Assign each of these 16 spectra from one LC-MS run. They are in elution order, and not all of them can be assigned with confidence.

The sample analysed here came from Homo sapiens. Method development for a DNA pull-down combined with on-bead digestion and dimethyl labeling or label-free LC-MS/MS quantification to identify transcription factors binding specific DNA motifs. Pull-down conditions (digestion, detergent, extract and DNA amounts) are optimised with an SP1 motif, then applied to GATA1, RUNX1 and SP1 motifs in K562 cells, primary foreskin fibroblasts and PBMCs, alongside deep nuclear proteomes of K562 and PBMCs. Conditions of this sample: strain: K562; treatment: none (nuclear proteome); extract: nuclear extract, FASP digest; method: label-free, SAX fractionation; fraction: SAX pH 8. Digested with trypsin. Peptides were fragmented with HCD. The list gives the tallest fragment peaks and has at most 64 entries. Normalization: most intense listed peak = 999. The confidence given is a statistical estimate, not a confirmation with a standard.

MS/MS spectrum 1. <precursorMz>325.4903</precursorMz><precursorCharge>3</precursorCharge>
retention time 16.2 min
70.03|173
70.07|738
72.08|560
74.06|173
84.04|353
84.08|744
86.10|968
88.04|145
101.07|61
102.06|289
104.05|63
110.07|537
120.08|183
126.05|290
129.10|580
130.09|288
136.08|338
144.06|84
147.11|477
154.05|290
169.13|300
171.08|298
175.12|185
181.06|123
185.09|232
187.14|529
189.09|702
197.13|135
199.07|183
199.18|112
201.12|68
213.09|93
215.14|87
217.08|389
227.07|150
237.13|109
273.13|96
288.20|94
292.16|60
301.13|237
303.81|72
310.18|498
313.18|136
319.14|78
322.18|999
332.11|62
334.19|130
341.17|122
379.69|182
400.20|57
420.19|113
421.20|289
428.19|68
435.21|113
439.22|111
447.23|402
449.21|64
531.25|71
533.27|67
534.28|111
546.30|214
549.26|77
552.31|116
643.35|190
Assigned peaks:
147.11: y1
74.06: y1^2+
310.18: y2
447.23: y3
546.30: y4
643.35: y5
322.18: y5^2+
379.69: y6^2+
217.08: b2
332.11: b3
129.10: y1-H2O
130.09: y1-NH3
292.16: y2-H2O
435.21: y7-H2O^2+
199.07: b2-H2O
189.09: a2
169.13: int PV-CO
185.09: int DP-CO
197.13: int PV
213.09: int DP
237.13: int VH
273.13: int HY-CO
301.13: int HY
334.19: int PVH
400.20: int VHY
449.21: int DPVH
70.07: immonium P
72.08: immonium V
84.04: immonium E-H2O
84.08: immonium K-NH3
88.04: immonium D
102.06: immonium E
110.07: immonium H
136.08: immonium Y
Peptide candidates:
  SEDPVHYK	very high
PTMs: none; Species: Homo sapiens

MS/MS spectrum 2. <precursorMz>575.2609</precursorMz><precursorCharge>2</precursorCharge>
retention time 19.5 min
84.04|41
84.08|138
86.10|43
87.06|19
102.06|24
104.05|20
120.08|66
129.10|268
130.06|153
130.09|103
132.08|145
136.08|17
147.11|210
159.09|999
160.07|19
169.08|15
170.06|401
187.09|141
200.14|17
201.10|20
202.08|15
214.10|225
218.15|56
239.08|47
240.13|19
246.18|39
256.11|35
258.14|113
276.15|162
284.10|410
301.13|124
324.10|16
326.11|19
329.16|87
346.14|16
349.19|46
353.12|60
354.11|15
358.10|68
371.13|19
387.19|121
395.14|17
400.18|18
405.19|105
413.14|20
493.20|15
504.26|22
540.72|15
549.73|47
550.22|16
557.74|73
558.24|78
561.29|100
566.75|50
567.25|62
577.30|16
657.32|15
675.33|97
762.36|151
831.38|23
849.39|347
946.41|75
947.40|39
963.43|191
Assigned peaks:
147.11: y1
276.15: y2
405.19: y3
504.26: y4
561.29: y5
675.33: y6
762.36: y7
849.39: y8
963.43: y9
301.13: b2
129.10: y1-H2O
130.09: y1-NH3
258.14: y2-H2O
387.19: y3-H2O
657.32: y6-H2O
329.16: y6-H2O^2+
831.38: y8-H2O
946.41: y9-NH3
284.10: b2-NH3
371.13: b3-NH3
566.75: p-NH3^2+
202.08: int NS
346.14: int SSNG
400.18: int NGVE
84.04: immonium E-H2O
84.08: immonium K-NH3
87.06: immonium N
102.06: immonium E
159.09: immonium W
567.25: p-NH3^2+ M+1
Peptide candidates:
  WNSSNGVEEK	very high
PTMs: none; Species: Homo sapiens

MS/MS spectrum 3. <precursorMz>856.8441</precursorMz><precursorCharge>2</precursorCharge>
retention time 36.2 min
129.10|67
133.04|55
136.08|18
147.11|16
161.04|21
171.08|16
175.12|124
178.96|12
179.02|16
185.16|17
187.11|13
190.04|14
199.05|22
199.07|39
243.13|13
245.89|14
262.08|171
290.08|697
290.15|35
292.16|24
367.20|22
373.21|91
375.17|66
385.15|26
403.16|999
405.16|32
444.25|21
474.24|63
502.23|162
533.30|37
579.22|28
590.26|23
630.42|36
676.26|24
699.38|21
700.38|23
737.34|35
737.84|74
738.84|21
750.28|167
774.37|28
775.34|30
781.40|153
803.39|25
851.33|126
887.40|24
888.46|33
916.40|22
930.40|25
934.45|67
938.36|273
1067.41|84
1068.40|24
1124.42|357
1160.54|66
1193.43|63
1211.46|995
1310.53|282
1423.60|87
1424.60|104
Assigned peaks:
175.12: y1
290.15: y2
579.22: y4
750.28: y6
851.33: y7
938.36: y8
1067.41: y9
1124.42: y10
1211.46: y11
1310.53: y12
1423.60: y13
290.08: b2
403.16: b3
502.23: b4
1193.43: y11-H2O
385.15: b3-H2O
133.04: a1
262.08: a2
375.17: a3
474.24: a4
187.11: int VS
243.13: int EL
1424.60: y13 M+1
Peptide candidates:
  C[Carbamidomethyl]ELVSGESTGNC[Carbamidomethyl]EDR	very high
PTMs: carbamidomethylation on C1 and carbamidomethylation on C12; Species: Homo sapiens

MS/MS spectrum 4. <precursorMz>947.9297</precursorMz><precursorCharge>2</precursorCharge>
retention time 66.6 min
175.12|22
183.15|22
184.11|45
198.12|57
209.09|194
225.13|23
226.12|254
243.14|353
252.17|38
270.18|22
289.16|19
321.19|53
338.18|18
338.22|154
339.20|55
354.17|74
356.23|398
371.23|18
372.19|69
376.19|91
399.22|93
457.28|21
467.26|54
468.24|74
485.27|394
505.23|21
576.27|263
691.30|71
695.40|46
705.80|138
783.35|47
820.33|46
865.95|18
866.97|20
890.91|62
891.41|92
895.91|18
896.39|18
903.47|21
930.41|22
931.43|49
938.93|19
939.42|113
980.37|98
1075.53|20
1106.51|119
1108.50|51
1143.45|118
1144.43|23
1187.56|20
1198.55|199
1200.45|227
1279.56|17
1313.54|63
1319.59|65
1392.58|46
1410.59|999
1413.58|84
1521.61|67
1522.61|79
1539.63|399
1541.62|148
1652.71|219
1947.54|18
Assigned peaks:
175.12: y1
289.16: y2
376.19: y3
505.23: y4
576.27: y5
691.30: y6
820.33: y7
980.37: y8
1143.45: y9
1200.45: y10
1313.54: y11
1410.59: y12
705.80: y12^2+
1539.63: y13
1652.71: y14
890.91: y15^2+
243.14: b2
356.23: b3
485.27: b4
695.40: b6
1075.53: b9
1319.59: b11
1392.58: y12-H2O
1521.61: y13-H2O
1522.61: y13-NH3
225.13: b2-H2O
226.12: b2-NH3
338.22: b3-H2O
339.20: b3-NH3
467.26: b4-H2O
468.24: b4-NH3
457.28: a4
938.93: p-H2O^2+
939.42: p-NH3^2+
371.23: int KIE
891.41: y15^2+ M+1
Peptide candidates:
  NKIEPLGYC[Carbamidomethyl]EDAESNR	very high
PTMs: carbamidomethylation on C9; Species: Homo sapiens

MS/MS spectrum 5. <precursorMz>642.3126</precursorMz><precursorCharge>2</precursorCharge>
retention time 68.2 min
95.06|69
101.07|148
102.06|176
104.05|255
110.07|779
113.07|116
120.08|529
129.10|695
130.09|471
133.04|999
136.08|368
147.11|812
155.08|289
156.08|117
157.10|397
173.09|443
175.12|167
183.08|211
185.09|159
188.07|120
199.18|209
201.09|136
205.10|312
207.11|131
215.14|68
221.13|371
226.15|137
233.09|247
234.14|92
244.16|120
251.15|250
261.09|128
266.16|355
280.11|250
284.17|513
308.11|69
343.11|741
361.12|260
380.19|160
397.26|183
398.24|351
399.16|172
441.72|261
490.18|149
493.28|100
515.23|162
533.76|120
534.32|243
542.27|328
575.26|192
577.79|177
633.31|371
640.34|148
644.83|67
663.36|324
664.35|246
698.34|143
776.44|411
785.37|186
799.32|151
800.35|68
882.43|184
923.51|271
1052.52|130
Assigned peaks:
147.11: y1
284.17: y2
397.26: y3
534.32: y4
663.36: y5
776.44: y6
923.51: y7
542.27: y8^2+
577.79: y9^2+
201.09: b2
361.12: b3
129.10: y1-H2O
130.09: y1-NH3
266.16: y2-H2O
533.76: y8-NH3^2+
183.08: b2-H2O
343.11: b3-H2O
490.18: b4-H2O
102.06: a1
173.09: a2
633.31: p-H2O^2+
251.15: int HL
280.11: int C[Carbamidomethyl]F-CO
308.11: int C[Carbamidomethyl]F
380.19: int LEH
493.28: int LEHL
110.07: immonium H
120.08: immonium F
133.04: immonium C(cam)
Peptide candidates:
  EAC[Carbamidomethyl]FLEHLHK	very high
PTMs: carbamidomethylation on C3; Species: Homo sapiens

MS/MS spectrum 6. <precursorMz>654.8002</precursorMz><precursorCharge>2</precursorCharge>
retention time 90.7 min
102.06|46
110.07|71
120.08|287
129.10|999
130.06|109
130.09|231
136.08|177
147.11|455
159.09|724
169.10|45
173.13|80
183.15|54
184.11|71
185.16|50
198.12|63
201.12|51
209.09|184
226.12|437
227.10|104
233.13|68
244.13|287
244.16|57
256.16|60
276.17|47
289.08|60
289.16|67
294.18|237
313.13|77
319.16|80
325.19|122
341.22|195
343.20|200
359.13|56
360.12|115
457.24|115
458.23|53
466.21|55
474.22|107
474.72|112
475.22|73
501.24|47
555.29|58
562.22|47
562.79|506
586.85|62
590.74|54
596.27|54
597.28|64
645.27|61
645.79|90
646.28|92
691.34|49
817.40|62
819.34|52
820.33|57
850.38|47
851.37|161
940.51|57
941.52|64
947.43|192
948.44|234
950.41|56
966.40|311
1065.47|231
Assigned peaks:
147.11: y1
294.18: y2
457.24: y3
691.34: y5
851.37: y6
966.40: y7
1065.47: y8
597.28: y9^2+
244.13: b2
343.20: b3
129.10: y1-H2O
130.09: y1-NH3
276.17: y2-H2O
226.12: b2-H2O
227.10: b2-NH3
325.19: b3-H2O
645.79: p-H2O^2+
646.28: p-NH3^2+
120.08: immonium F
136.08: immonium Y
Peptide candidates:
  DKVN[Deamidated]C[Carbamidomethyl]SFYFK	very high
PTMs: deamidation on N4 and carbamidomethylation on C5

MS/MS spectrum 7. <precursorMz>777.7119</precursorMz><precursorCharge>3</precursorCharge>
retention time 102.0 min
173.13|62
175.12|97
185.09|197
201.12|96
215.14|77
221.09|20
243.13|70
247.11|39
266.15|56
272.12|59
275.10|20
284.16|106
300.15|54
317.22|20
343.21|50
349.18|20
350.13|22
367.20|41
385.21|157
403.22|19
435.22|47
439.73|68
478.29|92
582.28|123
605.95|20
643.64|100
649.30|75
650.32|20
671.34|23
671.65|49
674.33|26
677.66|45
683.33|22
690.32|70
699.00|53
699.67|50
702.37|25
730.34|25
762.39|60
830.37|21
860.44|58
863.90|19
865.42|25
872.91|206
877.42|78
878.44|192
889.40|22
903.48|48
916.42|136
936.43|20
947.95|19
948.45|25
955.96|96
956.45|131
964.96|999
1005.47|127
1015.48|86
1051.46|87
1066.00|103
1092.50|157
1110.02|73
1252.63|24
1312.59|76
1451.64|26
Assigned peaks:
175.12: y1
478.29: y3
878.44: y7
439.73: y7^2+
730.34: y12^2+
872.91: y15^2+
916.42: y16^2+
964.96: y17^2+
1015.48: y18^2+
1066.00: y19^2+
201.12: b2
403.22: b4
860.44: y7-H2O
863.90: y15-H2O^2+
955.96: y17-H2O^2+
956.45: y17-NH3^2+
284.16: b3-H2O
385.21: b4-H2O
173.13: a2
185.09: int PS
272.12: int DGV
300.15: int TTP
Peptide candidates:
  LSTTPSPTSSLHEDGVEDFRR	high
PTMs: none; Species: Homo sapiens

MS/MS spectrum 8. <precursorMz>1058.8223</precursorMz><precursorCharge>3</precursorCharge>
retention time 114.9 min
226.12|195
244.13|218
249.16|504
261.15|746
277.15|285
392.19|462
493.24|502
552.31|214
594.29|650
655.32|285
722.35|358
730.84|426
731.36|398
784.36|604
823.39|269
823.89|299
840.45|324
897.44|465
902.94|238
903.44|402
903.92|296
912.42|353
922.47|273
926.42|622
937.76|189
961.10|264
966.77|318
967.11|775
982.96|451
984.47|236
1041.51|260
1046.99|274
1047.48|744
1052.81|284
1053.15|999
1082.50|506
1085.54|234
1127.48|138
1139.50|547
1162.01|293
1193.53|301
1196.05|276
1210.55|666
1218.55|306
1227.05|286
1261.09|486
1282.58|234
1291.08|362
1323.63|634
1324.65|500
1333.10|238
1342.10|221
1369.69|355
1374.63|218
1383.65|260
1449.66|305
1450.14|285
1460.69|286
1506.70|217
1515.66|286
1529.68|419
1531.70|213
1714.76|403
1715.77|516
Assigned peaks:
261.15: y2
392.19: y3
493.24: y4
594.29: y5
722.35: y6
922.47: y8
1082.50: y9
1210.55: y10
1323.63: y11
1460.69: y12
730.84: y12^2+
823.39: y14^2+
1139.50: y20^2+
1196.05: y21^2+
937.76: y25^3+
1449.66: y26^2+
966.77: y26^3+
277.15: b2
655.32: b6
784.36: b7
897.44: b8
984.47: b9
1529.68: b14
1714.76: b16
926.42: b17^2+
982.96: b18^2+
1046.99: b19^2+
1227.05: b22^2+
1291.08: b23^2+
244.13: y2-NH3
1193.53: y10-NH3
1282.58: b12-H2O
1162.01: b21-NH3^2+
1218.55: b22-NH3^2+
1333.10: b24-NH3^2+
249.16: a2
1052.81: p-H2O^3+
1053.15: p-NH3^3+
823.89: y14^2+ M+1
967.11: y26^3+ M+1
1715.77: b16 M+1
Peptide candidates:
  YISGPHELSTSQNDNAHLQC[Carbamidomethyl]SLQTTMNK	very high
PTMs: carbamidomethylation on C20; Species: Homo sapiens

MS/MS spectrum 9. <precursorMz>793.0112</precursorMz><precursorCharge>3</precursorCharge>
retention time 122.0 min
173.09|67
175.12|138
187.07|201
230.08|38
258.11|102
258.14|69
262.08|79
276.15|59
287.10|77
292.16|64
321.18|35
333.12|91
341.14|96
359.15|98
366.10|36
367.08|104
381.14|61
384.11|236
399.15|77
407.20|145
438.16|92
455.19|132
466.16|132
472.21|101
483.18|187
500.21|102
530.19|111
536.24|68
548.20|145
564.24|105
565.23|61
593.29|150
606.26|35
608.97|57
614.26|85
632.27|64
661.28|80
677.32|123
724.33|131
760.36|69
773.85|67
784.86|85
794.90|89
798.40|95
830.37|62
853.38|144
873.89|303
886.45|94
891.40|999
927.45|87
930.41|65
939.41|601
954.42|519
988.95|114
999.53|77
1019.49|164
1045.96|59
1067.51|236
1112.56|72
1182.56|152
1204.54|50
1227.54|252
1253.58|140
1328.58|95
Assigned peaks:
175.12: y1
606.26: y6
891.40: y9
1019.49: y10
1182.56: y11
1253.58: y12
830.37: y15^2+
873.89: y16^2+
939.41: y17^2+
1045.96: y19^2+
287.10: b3
500.21: b5
384.11: b4-NH3
483.18: b5-NH3
472.21: a5
230.08: int N[Deamidated]N
292.16: int YK
333.12: int MSN
Peptide candidates:
  GN[Deamidated]NNVMSNYEAYKPSTGAMGDR	moderate
  GNN[Deamidated]NVMSNYEAYKPSTGAMGDR	very low
Localization is not certain.
Species: Homo sapiens

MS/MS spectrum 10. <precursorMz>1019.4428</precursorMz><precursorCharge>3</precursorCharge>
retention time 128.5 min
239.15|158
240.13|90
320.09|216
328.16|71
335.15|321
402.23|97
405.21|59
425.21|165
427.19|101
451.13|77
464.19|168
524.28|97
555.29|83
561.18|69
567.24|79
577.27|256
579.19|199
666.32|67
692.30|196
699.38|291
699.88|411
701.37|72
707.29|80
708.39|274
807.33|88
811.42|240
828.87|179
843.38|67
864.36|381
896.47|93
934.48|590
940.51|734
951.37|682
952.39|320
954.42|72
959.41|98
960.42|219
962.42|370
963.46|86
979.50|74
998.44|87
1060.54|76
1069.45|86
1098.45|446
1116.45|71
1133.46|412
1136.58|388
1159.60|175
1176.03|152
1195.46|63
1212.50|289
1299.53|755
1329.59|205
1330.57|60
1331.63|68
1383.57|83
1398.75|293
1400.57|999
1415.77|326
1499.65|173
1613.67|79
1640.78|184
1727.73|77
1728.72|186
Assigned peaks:
335.15: y2
464.19: y3
577.27: y4
692.30: y5
807.33: y6
864.36: y7
951.37: y8
1098.45: y9
1212.50: y10
1299.53: y11
1400.57: y12
1499.65: y13
1613.67: y14
1727.73: y16
962.42: y18^2+
320.09: b3
451.13: b4
579.19: b5
707.29: b6
1133.46: b11
567.24: b11^2+
1329.59: b13
828.87: b17^2+
1195.46: y10-NH3
1383.57: y12-NH3
561.18: b5-H2O
1116.45: b11-NH3
328.16: int VGGN
425.21: int PVGGN
427.19: int PGSNA
524.28: int PVGGNV
Peptide candidates:
  DGM[Oxidation]MQKPGSNAPVGGNVTSNFSGDDLEC[Carbamidomethyl]R	high
PTMs: oxidation on M3 and carbamidomethylation on C28; Species: Homo sapiens

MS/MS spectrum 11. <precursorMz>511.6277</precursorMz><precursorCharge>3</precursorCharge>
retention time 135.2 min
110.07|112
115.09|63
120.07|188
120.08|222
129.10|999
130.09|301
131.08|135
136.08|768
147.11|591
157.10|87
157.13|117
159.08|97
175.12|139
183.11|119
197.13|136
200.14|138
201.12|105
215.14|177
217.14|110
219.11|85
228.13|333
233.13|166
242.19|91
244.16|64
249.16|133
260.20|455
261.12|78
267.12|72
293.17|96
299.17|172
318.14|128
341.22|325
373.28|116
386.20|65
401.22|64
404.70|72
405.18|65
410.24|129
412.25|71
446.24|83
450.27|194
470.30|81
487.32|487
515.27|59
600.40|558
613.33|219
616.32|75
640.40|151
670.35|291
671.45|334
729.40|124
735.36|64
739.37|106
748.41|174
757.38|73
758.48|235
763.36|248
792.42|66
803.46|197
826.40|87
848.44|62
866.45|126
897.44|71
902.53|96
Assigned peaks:
147.11: y1
260.20: y2
373.28: y3
487.32: y4
244.16: y4^2+
600.40: y5
671.45: y6
758.48: y7
902.53: y9
129.10: y1-H2O
130.09: y1-NH3
242.19: y2-H2O
470.30: y4-NH3
450.27: b4-H2O
613.33: b5-H2O
670.35: b6-H2O
757.38: b7-H2O
515.27: b10-NH3^2+
215.14: a2
131.08: int SA-CO
159.08: int SA
200.14: int IN-CO
228.13: int IN
233.13: int PY-CO
261.12: int PY
299.17: int AIN
318.14: int PYG
341.22: int INI
386.20: int SAIN
405.18: int PYGS
412.25: int AINI
446.24: int KPYG
136.08: immonium Y
Peptide candidates:
  ELKPYGSSAINILK	very high
PTMs: none; Species: Homo sapiens

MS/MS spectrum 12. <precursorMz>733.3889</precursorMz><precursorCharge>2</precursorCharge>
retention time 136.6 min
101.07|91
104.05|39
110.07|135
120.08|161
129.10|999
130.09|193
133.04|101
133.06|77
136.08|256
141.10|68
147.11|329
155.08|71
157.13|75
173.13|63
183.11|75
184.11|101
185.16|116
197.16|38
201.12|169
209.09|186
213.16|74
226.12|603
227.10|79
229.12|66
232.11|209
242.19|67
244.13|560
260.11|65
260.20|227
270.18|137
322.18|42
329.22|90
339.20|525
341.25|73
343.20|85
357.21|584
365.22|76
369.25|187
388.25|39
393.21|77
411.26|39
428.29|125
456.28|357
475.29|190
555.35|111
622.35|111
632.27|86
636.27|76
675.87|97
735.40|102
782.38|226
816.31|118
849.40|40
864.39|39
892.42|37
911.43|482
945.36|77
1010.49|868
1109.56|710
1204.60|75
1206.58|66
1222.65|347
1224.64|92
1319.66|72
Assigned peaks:
147.11: y1
260.20: y2
388.25: y3
475.29: y4
622.35: y5
782.38: y6
911.43: y7
1010.49: y8
1109.56: y9
1222.65: y10
675.87: y11^2+
244.13: b2
357.21: b3
456.28: b4
555.35: b5
1206.58: b10
1319.66: b11
129.10: y1-H2O
130.09: y1-NH3
242.19: y2-H2O
226.12: b2-H2O
227.10: b2-NH3
339.20: b3-H2O
329.22: a3
428.29: a4
185.16: int LV-CO
201.12: int VE-CO
213.16: int LV
229.12: int VE
341.25: int KLV
101.07: immonium Q
120.08: immonium F
133.04: immonium C(cam)
Peptide candidates:
  DKLVVEC[Carbamidomethyl]FSQLK	very high
PTMs: carbamidomethylation on C7; Species: Homo sapiens

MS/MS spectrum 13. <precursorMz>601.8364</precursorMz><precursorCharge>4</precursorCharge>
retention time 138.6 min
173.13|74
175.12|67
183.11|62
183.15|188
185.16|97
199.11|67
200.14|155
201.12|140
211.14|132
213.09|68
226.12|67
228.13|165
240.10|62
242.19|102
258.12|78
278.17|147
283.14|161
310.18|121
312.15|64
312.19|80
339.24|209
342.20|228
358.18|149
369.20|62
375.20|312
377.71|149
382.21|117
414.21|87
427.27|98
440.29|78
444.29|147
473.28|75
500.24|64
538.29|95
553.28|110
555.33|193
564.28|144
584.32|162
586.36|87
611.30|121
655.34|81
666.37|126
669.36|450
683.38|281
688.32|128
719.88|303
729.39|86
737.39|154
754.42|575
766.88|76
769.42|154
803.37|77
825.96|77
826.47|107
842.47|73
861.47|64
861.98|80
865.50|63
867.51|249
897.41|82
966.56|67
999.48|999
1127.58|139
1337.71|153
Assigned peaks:
310.18: y2
688.32: y5
999.48: y8
500.24: y8^2+
1127.58: y9
564.28: y9^2+
1337.71: y11
669.36: y11^2+
719.88: y12^2+
769.42: y13^2+
825.96: y14^2+
861.47: y15^2+
200.14: b2
427.27: b4
555.33: b5
278.17: b5^2+
683.38: b6
342.20: b6^2+
754.42: b7
377.71: b7^2+
867.51: b8
966.56: b9
183.11: b2-NH3
538.29: b5-NH3
666.37: b6-NH3
737.39: b7-NH3
369.20: b7-NH3^2+
173.13: int VT-CO
183.15: int PL-CO
199.11: int TP
201.12: int VT
211.14: int PL
228.13: int NL
242.19: int LK
312.15: int PVD
312.19: int TPL
339.24: int PLK
440.29: int TPLK
826.47: y14^2+ M+1
861.98: y15^2+ M+1
Peptide candidates:
  KANLQQAIVTPLKPVDNTYYK	very high
PTMs: none; Species: Homo sapiens

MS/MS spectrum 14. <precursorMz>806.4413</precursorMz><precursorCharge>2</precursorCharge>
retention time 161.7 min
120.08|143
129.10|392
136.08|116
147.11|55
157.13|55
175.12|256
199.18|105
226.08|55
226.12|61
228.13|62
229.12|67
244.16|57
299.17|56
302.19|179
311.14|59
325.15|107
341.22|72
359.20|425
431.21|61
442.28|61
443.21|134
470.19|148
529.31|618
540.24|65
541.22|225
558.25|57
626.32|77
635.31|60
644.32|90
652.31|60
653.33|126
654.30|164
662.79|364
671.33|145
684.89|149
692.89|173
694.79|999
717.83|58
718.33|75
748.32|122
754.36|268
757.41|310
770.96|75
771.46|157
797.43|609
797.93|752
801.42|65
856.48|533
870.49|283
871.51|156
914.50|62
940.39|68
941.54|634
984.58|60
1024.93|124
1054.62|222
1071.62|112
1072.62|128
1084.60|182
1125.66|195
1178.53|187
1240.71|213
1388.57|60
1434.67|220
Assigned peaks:
175.12: y1
359.20: y3
529.31: y5
644.32: y6
757.41: y7
870.49: y8
941.54: y9
1054.62: y10
1125.66: y11
684.89: y13^2+
558.25: b5
671.33: b6
626.32: y6-H2O
226.08: b2-H2O
470.19: b4-NH3
540.24: b5-H2O
541.22: b5-NH3
653.33: b6-H2O
654.30: b6-NH3
797.43: p-H2O^2+
797.93: p-NH3^2+
229.12: int LD
Peptide candidates:
  QDKDAIAILDGIPSR	very high
PTMs: none; Species: Homo sapiens

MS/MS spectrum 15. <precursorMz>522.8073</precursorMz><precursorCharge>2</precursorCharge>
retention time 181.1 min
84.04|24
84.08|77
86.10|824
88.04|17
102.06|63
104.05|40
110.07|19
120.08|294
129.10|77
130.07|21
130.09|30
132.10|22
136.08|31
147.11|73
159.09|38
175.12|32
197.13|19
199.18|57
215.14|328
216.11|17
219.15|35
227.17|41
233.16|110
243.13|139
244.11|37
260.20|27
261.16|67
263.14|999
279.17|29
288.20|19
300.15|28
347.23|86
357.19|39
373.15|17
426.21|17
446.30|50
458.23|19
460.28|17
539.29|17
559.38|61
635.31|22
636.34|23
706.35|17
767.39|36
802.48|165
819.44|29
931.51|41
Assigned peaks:
147.11: y1
260.20: y2
347.23: y3
446.30: y4
559.38: y5
802.48: y7
931.51: y8
243.13: b2
300.15: b3
129.10: y1-H2O
130.09: y1-NH3
215.14: a2
216.11: int GW-CO
244.11: int GW
357.19: int GWL
373.15: int EGW
84.04: immonium E-H2O
84.08: immonium K-NH3
86.10: immonium L/I
102.06: immonium E
159.09: immonium W
Peptide candidates:
  LEGWLVSIK	very high
PTMs: none; Species: Homo sapiens

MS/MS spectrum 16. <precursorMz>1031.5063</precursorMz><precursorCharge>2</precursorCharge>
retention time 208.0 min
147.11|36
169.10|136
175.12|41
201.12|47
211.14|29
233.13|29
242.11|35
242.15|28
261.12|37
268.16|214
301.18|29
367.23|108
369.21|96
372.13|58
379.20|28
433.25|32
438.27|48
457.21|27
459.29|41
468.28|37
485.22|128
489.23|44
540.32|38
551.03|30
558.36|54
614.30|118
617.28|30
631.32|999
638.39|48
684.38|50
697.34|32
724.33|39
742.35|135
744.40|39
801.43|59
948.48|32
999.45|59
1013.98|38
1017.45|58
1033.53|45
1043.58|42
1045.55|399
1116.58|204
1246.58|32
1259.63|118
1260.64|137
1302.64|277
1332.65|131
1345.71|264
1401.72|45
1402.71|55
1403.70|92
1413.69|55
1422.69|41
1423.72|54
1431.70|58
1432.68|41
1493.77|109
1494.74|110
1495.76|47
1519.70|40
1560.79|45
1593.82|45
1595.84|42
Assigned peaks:
147.11: y1
631.32: y5
744.40: y6
801.43: y7
1045.55: y9
1116.58: y10
1302.64: y12
1401.72: y13
1017.45: b11
1431.70: b15
614.30: y5-NH3
485.22: b5-H2O
742.35: b8-H2O
999.45: b11-H2O
1413.69: b15-H2O
169.10: int AP
211.14: int IP
268.16: int GIP
372.13: int PC[Carbamidomethyl]N
1402.71: y13 M+1
Peptide candidates:
  WGGTTGTVGEAPFGIPC[Carbamidomethyl]NIK	high
PTMs: carbamidomethylation on C17; Species: Homo sapiens
Probably mixed in: VTPAVVAYSENEEIVGLAAK (2+, m/z 1030.55): b2 201.12, b4 369.21, y5 459.29, b5 468.28, y6 558.36, b7 638.39, y10 1043.58